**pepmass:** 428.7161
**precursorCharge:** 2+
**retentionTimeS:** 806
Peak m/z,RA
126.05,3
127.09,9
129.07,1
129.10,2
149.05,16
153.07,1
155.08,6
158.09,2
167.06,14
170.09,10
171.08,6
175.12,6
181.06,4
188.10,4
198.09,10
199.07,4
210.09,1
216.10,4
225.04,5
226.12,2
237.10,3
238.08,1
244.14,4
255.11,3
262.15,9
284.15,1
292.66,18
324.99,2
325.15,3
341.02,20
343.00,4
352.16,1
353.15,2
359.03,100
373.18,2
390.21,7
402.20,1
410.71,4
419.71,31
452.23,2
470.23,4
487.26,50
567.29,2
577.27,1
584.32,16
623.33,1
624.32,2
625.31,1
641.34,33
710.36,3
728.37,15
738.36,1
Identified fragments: 175.12 (y1 +R), 262.15 (y2 +S), 390.21 (y3 +Q), 487.26 (y4 +P), 244.14 (y4^2), 584.32 (y5 +P), 292.66 (y5^2), 641.34 (y6 +G), 728.37 (y7 +S), 216.10 (b2 +QS), 158.09 (y1-NH3), 373.18 (y3-NH3), 470.23 (y4-NH3), 567.29 (y5-NH3), 284.15 (y5-NH3^2), 623.33 (y6-H2O), 710.36 (y7-H2O), 198.09 (b2-H2O), 199.07 (b2-NH3), 255.11 (b3-H2O), 352.16 (b4-H2O), 353.15 (b4-NH3), 577.27 (b6-H2O), 188.10 (a2), 419.71 (precursor-H2O^2), 127.09 (internal-GP-CO), 155.08 (internal-GP), 226.12 (internal-PQ)
Peptide: QSGPPQSR, probability 0.99
Observed mass: 855.418 Da
Stretches of unproven order: none

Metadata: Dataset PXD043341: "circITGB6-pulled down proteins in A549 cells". The sample material stems from Homo sapiens. Sample conditions: strain: A549; material: cell lysate pull-down eluate. Enzyme: trypsin. Instrument used: Q Exactive. Fragmentation used: HCD.